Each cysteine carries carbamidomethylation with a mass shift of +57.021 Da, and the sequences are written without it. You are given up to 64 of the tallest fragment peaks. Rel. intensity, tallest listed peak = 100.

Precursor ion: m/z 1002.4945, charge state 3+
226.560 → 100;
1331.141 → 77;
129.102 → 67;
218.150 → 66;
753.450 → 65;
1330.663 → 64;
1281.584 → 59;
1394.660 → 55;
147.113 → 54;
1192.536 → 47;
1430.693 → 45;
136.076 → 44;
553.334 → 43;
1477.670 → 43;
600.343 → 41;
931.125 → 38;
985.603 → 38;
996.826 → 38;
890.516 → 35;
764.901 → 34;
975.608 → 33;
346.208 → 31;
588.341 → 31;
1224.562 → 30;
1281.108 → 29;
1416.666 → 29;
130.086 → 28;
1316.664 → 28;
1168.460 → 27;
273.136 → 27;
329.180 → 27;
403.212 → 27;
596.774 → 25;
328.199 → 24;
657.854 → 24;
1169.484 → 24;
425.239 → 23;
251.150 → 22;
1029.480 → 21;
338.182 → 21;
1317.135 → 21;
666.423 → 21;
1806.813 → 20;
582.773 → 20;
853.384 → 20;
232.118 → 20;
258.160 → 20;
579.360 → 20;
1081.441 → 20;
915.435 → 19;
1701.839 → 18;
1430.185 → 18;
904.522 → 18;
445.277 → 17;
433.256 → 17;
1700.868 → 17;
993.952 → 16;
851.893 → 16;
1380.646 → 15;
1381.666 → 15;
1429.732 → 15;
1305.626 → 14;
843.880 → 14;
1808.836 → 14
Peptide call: VDMINRGENYIGDVDDNELRELVQAK - very high, 99%
Monoisotopic mass: 3004.4560 Da | Precursor error: +1.9 ppm | Taxon: Fervidobacterium pennivorans | Measured neutral mass: 3004.462 Da | Residues the ladder does not order: V1-D2, I4-E8, G12-D13, N17-E21
Peak labels: 129.102: y_1-H2O, 130.086: y_1-NH3, 136.076: immonium Y, 147.113: y_1, 218.150: y_2, 328.199: y_3-H2O, 329.180: y_3-NH3, 346.208: y_3, 445.277: y_4, 596.774: b_10++, 600.343: y_10++, 657.854: y_11++, 764.901: y_13++, 915.435: b_8, 931.125: y_24+++, 996.826: prec-NH3+++, 1029.480: b_9, 1192.536: b_10, 1224.562: b_21++, 1281.108: b_22++, 1305.626: b_11, 1330.663: y_23++, 1394.660: b_24++, 1429.732: y_12, 1430.185: b_25++, 1430.693: b_25++ iso1, 1477.670: b_13, 1806.813: b_16

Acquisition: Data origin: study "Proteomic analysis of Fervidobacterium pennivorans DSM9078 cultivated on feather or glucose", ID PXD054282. The analysed material came from Fervidobacterium pennivorans DSM 9078. Recorded for this sample: strain: DSM 9078; genome: CP003260. The protease used was trypsin. For these measurements the instrument was Orbitrap Exploris 480.